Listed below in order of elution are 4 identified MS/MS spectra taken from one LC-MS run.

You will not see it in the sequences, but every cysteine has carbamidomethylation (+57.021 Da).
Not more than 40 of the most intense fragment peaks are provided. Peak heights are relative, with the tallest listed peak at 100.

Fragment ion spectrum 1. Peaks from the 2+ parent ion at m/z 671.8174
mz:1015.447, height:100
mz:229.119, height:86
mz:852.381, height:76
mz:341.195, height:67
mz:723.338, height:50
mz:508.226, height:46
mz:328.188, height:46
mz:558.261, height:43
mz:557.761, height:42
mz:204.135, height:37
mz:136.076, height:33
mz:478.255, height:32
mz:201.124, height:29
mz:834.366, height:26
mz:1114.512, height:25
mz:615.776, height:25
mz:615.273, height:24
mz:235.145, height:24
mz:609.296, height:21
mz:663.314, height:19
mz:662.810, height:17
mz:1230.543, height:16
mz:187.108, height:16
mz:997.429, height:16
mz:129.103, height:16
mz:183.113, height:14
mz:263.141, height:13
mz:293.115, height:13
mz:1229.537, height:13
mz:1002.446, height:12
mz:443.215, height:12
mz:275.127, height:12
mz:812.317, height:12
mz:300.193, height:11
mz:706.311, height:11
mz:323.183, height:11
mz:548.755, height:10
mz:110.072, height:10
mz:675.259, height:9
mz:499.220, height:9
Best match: LDVYENMHHGK
Match confidence: 99%
Other possibilities: n/a
Ion assignments: 1015.447 -> y8+ | 229.119 -> b2+ | 852.381 -> y7+ | 341.195 -> y3+ | 723.338 -> y6+ | 508.226 -> y8++ | 328.188 -> b3+ | 558.261 -> y9++ M+1 | 557.761 -> y9++ | 204.135 -> y2+ | 136.076 -> Y immonium | 478.255 -> y4+ | 201.124 -> a2+ | 834.366 -> y7-H2O+ | 1114.512 -> y9+ | 615.776 -> y10++ M+1 | 615.273 -> y10++ | 235.145 -> internal VY-CO | 609.296 -> y5+ | 663.314 -> p-H2O++ M+1 | 662.810 -> p-H2O++ | 1230.543 -> y10+ M+1 | 187.108 -> y2-NH3+ | 997.429 -> y8-H2O+ | 129.103 -> y1-H2O+ | 263.141 -> internal VY | 293.115 -> internal YE | 1229.537 -> y10+ | 1002.446 -> b8+ | 275.127 -> internal HH | 300.193 -> a3+ | 706.311 -> y6-NH3+ | 323.183 -> y3-H2O+ | 548.755 -> y9-H2O++ | 110.072 -> H immonium | 499.220 -> y8-H2O++

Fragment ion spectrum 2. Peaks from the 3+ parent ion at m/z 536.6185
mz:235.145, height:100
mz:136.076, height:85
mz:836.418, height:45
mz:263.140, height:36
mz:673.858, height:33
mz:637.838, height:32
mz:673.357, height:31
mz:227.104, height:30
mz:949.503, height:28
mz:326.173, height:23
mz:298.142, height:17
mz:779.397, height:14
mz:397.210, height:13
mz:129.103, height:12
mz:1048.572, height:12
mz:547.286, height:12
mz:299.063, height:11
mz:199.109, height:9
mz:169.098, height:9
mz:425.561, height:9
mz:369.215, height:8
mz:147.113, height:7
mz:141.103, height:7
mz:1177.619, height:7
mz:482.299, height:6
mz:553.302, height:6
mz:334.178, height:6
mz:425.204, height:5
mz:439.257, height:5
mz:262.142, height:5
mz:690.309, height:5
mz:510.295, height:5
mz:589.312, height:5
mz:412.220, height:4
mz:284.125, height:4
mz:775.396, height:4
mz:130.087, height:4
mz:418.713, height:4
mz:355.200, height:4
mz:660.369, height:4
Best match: YVAPEVLGPEKYDK
Match confidence: 99%
Other possibilities: n/a
Ion assignments: 235.145 -> a2+ | 136.076 -> Y immonium | 836.418 -> y7+ | 263.140 -> b2+ | 673.858 -> b12++ | 637.838 -> y11++ | 673.357 -> y12++ | 227.104 -> internal PE | 949.503 -> y8+ | 326.173 -> internal PEV | 298.142 -> internal APE | 779.397 -> y6+ | 397.210 -> internal VAPE | 129.103 -> y1-H2O+ | 1048.572 -> y9+ | 199.109 -> internal PE-CO | 169.098 -> internal AP | 425.561 -> y11+++ | 147.113 -> y1+ | 141.103 -> internal AP-CO | 1177.619 -> y10+ | 553.302 -> y4+ | 334.178 -> b3+ | 425.204 -> y3+ | 439.257 -> internal PEVL | 262.142 -> y2+ | 589.312 -> y10++ | 412.220 -> internal GPEK | 284.125 -> internal GPE | 130.087 -> y1-NH3+ | 418.713 -> y7++ | 355.200 -> internal PEK

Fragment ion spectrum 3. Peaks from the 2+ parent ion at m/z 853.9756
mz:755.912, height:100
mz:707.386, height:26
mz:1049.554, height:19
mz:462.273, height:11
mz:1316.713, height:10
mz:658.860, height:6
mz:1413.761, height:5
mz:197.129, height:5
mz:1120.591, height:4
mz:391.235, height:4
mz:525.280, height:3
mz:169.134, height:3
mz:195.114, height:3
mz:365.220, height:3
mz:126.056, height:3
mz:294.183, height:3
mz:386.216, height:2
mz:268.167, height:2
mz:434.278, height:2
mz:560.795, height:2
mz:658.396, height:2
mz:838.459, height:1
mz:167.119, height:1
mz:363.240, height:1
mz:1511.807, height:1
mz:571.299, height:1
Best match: PVPPPVAPGGPGLGGAPGGR
Match confidence: 90%
Other possibilities: n/a
Ion assignments: 755.912 -> y18++ | 707.386 -> y17++ | 1049.554 -> y13+ | 462.273 -> internal PPPVA | 1316.713 -> y16+ | 658.860 -> y16++ | 1413.761 -> y17+ | 197.129 -> b2+ | 1120.591 -> y14+ | 391.235 -> b4+ | 525.280 -> y13++ | 169.134 -> a2+ | 195.114 -> internal PP | 365.220 -> internal PPVA | 294.183 -> b3+ | 386.216 -> y4+ | 268.167 -> internal PVA | 560.795 -> y14++ | 658.396 -> b7+ | 838.459 -> y10+ | 167.119 -> internal PP-CO | 363.240 -> a4+ | 571.299 -> y7+

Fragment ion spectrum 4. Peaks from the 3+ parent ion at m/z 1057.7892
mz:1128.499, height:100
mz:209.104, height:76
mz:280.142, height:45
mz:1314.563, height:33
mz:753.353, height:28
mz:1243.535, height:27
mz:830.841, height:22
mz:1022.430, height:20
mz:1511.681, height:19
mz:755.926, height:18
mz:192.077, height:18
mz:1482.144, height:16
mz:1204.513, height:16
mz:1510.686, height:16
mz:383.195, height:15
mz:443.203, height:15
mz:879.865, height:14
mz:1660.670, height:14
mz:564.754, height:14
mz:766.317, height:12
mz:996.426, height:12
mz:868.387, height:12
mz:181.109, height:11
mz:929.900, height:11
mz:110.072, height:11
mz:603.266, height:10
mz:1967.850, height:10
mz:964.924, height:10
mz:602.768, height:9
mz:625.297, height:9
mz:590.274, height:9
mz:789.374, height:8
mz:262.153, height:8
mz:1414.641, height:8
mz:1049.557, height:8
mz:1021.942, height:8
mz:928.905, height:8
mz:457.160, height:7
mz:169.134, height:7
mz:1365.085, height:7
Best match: AHAYFAQYHDPDDEPVADPYDQSFESR via the M+1 peak
Match confidence: 90%
Other possibilities: n/a
Ion assignments: 1128.499 -> y9+ | 209.104 -> b2+ | 280.142 -> b3+ | 1314.563 -> y11+ | 753.353 -> y6+ | 1243.535 -> y10+ | 830.841 -> b14++ | 1511.681 -> y13+ M+1 | 1204.513 -> b10+ | 1510.686 -> y13+ | 383.195 -> internal PVAD | 443.203 -> b4+ | 1660.670 -> b14+ | 564.754 -> y9++ | 766.317 -> b13++ | 868.387 -> y7+ | 181.109 -> a2+ | 110.072 -> H immonium | 603.266 -> b10++ M+1 | 602.768 -> b10++ | 625.297 -> y5+ | 590.274 -> b5+ | 789.374 -> b7+ | 262.153 -> y2+ | 1021.942 -> b18++ | 928.905 -> b16++ | 457.160 -> internal PDDE

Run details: Sample source (organism): Homo sapiens. The fragments were produced by HCD.